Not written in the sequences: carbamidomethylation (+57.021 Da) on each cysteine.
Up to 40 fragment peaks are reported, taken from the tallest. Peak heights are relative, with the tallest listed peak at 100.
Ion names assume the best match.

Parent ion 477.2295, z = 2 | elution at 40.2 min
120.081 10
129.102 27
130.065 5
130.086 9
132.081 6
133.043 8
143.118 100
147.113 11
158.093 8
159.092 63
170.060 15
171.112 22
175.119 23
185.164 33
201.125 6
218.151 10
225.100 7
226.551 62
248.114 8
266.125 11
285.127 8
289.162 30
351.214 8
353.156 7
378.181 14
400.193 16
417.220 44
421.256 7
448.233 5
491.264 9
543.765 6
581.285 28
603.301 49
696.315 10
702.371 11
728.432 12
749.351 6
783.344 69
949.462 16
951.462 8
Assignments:
ion	m/z
Imm-F	120.081
Imm-C(cam)	133.043
a2	143.118
y1-17	158.093
b2	171.112
y1	175.119
y3	421.256
y4	581.285
y5	696.315
y6	783.344
Peptide matches: {"GISDCFVR": "99%"}
Modified residues: only the fixed ones
Intensity explained: 35%
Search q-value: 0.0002
Precursor neutral mass: 952.444 Da
Order taken from the database: G1-I2, F6-V7
Probable co-eluting peptide: VLGAHSIEELCAK [z=3] - y1 147.113, y2 218.151, y3 378.181, y4 491.264, y6 749.351, y8 949.462

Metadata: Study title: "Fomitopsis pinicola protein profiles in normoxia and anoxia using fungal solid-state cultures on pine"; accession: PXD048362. Taxon: Fomitopsis pinicola. The proteins were cleaved with trypsin. Mass spectrometer: Orbitrap Exploris 480.